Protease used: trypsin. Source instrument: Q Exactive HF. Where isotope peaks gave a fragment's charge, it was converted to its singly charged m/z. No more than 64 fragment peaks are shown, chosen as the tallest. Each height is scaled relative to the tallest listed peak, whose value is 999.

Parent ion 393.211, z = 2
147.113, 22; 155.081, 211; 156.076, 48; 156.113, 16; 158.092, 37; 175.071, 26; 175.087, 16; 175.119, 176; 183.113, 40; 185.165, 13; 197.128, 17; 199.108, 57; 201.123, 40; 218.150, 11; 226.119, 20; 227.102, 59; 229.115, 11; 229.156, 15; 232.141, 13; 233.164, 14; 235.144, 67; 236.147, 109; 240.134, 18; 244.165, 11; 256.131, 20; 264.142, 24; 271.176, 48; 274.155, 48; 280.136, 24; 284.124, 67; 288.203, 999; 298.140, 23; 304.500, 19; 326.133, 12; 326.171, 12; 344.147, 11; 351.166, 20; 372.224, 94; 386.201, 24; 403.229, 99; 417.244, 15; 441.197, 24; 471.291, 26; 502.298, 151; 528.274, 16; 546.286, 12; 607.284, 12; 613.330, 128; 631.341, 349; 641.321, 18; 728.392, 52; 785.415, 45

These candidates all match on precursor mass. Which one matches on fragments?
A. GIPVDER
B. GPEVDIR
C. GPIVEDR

Which one? B, GPEVDIR. The number of matched b and y ions is 2 for A, 8 for B and 4 for C.

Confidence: very strong
Ion assignments: b2 155.08 | y1-NH3 158.09 | y1 175.12 | internal PE-CO 199.11 | internal PE 227.10 | a3 256.13 | y2-NH3 271.18 | b3 284.12 | y2 288.20 | internal EVD-H2O 326.13 | internal PEV 326.17 | internal EVD 344.15 | y3-NH3 386.20 | y3 403.23 | internal PEVD 441.20 | y4 502.30 | y5-H2O 613.33 | y5 631.34 | y6 728.39 | precursor 785.42